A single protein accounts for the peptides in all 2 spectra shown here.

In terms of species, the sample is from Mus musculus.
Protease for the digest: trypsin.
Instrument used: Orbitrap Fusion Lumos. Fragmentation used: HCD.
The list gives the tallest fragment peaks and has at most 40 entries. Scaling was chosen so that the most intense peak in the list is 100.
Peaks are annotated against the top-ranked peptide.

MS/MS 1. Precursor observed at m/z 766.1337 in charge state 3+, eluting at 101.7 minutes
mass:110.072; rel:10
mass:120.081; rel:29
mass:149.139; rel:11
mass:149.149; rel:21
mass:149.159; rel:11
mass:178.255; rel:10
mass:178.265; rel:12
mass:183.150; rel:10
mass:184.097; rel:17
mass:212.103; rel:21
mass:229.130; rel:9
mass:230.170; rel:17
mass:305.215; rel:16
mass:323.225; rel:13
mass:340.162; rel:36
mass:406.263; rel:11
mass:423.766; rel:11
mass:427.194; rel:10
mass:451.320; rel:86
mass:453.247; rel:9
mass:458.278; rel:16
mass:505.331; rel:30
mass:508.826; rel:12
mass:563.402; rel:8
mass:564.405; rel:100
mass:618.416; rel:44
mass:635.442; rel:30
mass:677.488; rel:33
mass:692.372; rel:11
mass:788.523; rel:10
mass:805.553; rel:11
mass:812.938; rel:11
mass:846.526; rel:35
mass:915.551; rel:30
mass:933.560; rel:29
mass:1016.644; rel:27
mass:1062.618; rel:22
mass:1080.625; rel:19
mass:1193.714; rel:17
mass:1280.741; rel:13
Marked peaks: 451.320 is y(1) +K[+304.2071]; 564.405 is y(2) +L; 677.488 is y(3) +I; 805.553 is y(4) +Q; 1016.644 is y(6) +PN; 508.826 is y(6)²⁺; 406.263 is b(1) +[+304.2071]-T; 505.331 is b(2) +V; 618.416 is b(3) +L; 846.526 is b(4) +K[+100.0160]; 423.766 is b(4)²⁺; 933.560 is b(5) +S; 1080.625 is b(6) +F; 1193.714 is b(7) +L; 1280.741 is b(8) +S; 788.523 is y(4)-NH3; 915.551 is b(5)-H2O; 458.278 is b(5)-H2O²⁺; 1062.618 is b(6)-H2O; 212.103 is internal PN; 340.162 is internal PNQ; 427.194 is internal SPNQ; 453.247 is internal PNQI; 120.081 is immonium F; 305.215 is tag ion
Suggested sequence: [+304.2071]-TVLK[+100.0160]SFLSPNQILK[+304.2071]
Match probability: 90%

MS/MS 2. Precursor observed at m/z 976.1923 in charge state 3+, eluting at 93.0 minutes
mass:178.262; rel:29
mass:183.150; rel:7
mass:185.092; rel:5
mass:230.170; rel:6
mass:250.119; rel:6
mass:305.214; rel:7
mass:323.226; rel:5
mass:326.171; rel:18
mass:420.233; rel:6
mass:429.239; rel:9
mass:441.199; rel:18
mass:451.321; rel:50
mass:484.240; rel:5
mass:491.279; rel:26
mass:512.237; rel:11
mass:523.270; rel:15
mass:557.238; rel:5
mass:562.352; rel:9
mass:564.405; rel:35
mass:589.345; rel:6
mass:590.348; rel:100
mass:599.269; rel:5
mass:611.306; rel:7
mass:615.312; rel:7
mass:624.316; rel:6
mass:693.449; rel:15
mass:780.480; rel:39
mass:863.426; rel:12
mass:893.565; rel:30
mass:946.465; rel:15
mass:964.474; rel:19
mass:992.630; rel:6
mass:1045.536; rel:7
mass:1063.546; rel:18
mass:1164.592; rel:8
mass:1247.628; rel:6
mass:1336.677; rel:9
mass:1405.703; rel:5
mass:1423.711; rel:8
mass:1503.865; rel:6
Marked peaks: 451.321 is y(1) +K[+304.2071]; 564.405 is y(2) +L; 693.449 is y(3) +E; 780.480 is y(4) +S; 893.565 is y(5) +L; 992.630 is y(6) +V; 1503.865 is y(11); 491.279 is b(2) +[+304.2071]-GE; 590.348 is b(3) +V; 863.426 is b(5) +P[+15.9949]C[+57.0215]; 964.474 is b(6) +T; 1063.546 is b(7) +V; 1164.592 is b(8) +T; 1336.677 is b(10) +TA; 1423.711 is b(11) +S; 946.465 is b(6)-H2O; 1045.536 is b(7)-H2O; 1247.628 is b(9)-H2O; 1405.703 is b(11)-H2O; 562.352 is a(3); 185.092 is internal SP; 326.171 is internal PLD; 429.239 is internal VLSE; 441.199 is internal PLDD; 512.237 is internal PLDDA; 611.306 is internal PLDDAV; 305.214 is tag ion
Suggested sequence: [+304.2071]-GEVP[+15.9949]C[+57.0215]TVTTASPLDDAVLSELK[+304.2071]
Match probability: 90%

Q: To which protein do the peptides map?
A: ATP synthase peripheral stalk subunit OSCP, mitochondrial (Atp5po, Q9DB20).

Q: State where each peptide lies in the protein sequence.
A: GEVPCTVTTASPLDDAVLSELK (137-158), TVLKSFLSPNQILK (159-172).

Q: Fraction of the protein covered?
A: 36 of 213 residues covered (17%).